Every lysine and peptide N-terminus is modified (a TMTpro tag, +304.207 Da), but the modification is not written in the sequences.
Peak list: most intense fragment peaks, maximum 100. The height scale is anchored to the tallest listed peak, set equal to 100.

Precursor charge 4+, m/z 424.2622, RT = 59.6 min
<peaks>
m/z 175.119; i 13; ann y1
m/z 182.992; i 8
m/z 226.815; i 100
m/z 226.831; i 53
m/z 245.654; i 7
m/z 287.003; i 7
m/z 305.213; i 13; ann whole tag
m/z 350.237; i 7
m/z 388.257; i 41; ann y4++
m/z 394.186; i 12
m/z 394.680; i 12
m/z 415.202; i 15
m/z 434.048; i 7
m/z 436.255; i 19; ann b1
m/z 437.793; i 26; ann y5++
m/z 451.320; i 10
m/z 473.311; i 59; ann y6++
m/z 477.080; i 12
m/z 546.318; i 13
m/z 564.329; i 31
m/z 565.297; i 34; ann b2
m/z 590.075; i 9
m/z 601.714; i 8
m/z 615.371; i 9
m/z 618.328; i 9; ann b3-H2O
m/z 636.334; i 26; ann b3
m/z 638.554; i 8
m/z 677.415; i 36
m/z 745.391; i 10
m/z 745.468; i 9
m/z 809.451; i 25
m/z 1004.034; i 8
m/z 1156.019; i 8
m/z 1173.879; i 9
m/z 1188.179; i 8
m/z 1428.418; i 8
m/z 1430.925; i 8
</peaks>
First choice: MEALAVPAKR
Reliability: 99%
Molecular formula: C63[13C]14H134N16[15N]4O19S; Matched intensity: 35%; Backbone bonds with an ion: 7 of 9; Organism: Bdellovibrio bacteriovorus; Neutral mass: 1693.020 Da; Residues the ladder does not order: P7-K9

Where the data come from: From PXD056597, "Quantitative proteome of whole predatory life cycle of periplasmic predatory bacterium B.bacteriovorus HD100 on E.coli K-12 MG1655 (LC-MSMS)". Taxonomy: Bdellovibrio bacteriovorus HD100. Protease for the digest: trypsin. Instrument = Orbitrap Fusion Lumos.